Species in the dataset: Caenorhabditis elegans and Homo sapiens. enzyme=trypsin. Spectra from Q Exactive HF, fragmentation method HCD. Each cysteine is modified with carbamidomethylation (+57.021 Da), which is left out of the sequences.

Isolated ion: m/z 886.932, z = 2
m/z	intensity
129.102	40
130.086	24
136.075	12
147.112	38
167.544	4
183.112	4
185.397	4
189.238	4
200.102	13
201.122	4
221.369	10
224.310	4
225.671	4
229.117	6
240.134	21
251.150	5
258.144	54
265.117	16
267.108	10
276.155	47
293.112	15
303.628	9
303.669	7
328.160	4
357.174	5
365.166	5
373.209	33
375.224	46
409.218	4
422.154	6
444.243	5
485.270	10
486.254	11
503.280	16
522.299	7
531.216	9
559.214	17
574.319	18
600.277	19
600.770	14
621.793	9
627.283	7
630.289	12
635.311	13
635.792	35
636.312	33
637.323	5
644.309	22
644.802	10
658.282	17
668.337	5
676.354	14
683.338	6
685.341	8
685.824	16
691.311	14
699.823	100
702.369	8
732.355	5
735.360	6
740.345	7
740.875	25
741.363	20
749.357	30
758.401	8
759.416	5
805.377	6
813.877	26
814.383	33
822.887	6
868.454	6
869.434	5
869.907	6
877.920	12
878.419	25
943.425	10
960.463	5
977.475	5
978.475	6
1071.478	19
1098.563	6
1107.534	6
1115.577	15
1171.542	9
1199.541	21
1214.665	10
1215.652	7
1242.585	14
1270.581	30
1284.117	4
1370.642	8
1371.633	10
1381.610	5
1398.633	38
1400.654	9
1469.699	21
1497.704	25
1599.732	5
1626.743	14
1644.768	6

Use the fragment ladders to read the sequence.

The precursor, m/z 886.932 with charge state 2+, has neutral mass 1771.849 Da.

y ions: C-terminus first, starting mass water plus a proton (19.018):
y1 147.112: +128.094 = K
y2 276.155: +129.043 = E
y3 375.224: +99.069 = V
y4 503.280: +128.056 = Q
y5 574.319: +71.039 = A
y6 702.369: +128.050 = Q
y 1115.577: +413.208 = an open gap
MH+ - last y ion: 657.28 = an open gap

b-ion ladder, read starting at the N-terminus, from a single proton (1.007):
b2 293.112: +292.105 = perhaps E + Y (order unknown)
b3 422.154: +129.042 = E
b4 559.214: +137.060 = H
b5 658.282: +99.068 = V
b6 814.383: +156.101 = R
b7 943.425: +129.042 = E
b8 1071.478: +128.053 = Q
b9 1199.541: +128.063 = Q
b10 1270.581: +71.040 = A
b11 1398.633: +128.052 = Q
b12 1497.704: +99.071 = V
b13 1626.743: +129.039 = E
MH+ minus water minus the last b ion: 128.10 = K

From these steps alone: <292.105>EHVREQQAQVEK.

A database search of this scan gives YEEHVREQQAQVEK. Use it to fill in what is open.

292.105: YE, 292.106 by calculation
The peptide's calculated mass is 1771.849 Da.

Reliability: 0.99
Ion assignments:
699.823  b11(2+)
258.144  y2-H2O
276.155  y2
375.224  y3
129.102  y1-H2O
1398.633  b11
147.112  y1
635.792  b10(2+)
814.383  b6
1270.581  b10
749.357  b12(2+)
813.877  b13(2+)
878.419  prec-NH3(2+)
1497.704  b12
740.875  y12(2+)
130.086  y1-NH3
1199.541  b9
1071.478  b8
600.277  b9(2+)
574.319  y5
559.214  b4
658.282  b5
265.117  a2
503.280  y4
293.112  b2
1115.577  y9
1242.585  a10
1626.743  b13
691.311  b11-NH3(2+)
676.354  y11(2+)
200.102  int. QA
630.289  a5
136.075  Y immonium
877.920  prec-H2O(2+)
486.254  y4-NH3
943.425  b7
485.270  y4-H2O
267.108  int. EH
1171.542  a9
531.216  a4
1370.642  a11
702.369  y6
740.345  b12-H2O(2+)
627.283  b10-NH3(2+)
229.117  int. VE
422.154  b3
1381.610  b11-NH3
357.174  int. QVE
201.122  int. VE-CO
328.160  int. QQA